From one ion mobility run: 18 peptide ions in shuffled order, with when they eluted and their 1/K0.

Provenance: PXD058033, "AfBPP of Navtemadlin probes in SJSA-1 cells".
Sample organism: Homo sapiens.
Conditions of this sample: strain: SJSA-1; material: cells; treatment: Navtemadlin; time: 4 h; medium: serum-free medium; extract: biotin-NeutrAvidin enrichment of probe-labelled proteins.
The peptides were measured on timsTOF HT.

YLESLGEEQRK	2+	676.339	6.1	1.014
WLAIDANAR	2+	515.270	9.9	0.902
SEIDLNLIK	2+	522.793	12.3	0.891
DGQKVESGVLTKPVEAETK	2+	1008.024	7.3	1.233
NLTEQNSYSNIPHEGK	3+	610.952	6.8	0.925
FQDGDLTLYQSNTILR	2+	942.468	15.4	1.175
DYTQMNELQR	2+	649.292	7.9	0.967
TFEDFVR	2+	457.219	9.8	0.863
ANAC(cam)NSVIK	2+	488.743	4.1	0.861
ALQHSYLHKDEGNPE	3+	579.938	4.5	0.899
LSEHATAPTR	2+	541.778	3.1	0.894
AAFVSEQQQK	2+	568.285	4.5	0.915
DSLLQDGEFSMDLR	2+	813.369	17.3	1.081
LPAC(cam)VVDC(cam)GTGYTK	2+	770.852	8.4	1.065
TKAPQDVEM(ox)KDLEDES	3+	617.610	5.6	0.855
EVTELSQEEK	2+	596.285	4.9	0.926
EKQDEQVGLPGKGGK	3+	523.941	4.1	0.858
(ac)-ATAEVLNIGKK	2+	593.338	10.1	0.971